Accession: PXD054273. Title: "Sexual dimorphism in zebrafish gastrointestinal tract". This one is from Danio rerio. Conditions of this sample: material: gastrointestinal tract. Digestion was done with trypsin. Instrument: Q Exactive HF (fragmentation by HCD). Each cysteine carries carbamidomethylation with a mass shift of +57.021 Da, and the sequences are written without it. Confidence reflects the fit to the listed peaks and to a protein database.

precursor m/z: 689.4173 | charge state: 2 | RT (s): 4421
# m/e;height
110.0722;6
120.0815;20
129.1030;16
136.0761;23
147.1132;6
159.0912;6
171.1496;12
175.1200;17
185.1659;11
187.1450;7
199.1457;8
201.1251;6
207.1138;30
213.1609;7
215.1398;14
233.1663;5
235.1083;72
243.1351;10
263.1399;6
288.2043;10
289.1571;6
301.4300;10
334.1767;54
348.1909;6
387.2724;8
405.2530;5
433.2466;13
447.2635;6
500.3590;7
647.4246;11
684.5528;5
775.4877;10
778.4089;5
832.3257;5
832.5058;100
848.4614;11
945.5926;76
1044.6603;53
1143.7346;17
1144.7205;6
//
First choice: AYVVLGQFLVLR
Confidence: 99%
Molecular formula: C67H108N16O15 | Monoisotopic mass: 1376.8180 Da | Error: +1.5 ppm | Backbone bonds with an ion: 10 of 11 | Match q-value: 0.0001 | Species: Danio rerio
Annotation: 120.0815 imm F, 136.0761 imm Y, 171.1496 internal VV-28, 175.1200 y1, 185.1659 internal VL-28, 199.1457 internal VV, 207.1138 a2, 213.1609 internal VL, 235.1083 b2, 263.1399 internal YV, 288.2043 y2, 334.1767 b3, 387.2724 y3, 405.2530 a4, 433.2466 b4, 500.3590 y4, 647.4246 y5, 775.4877 y6, 832.5058 y7, 945.5926 y8, 1044.6603 y9, 1143.7346 y10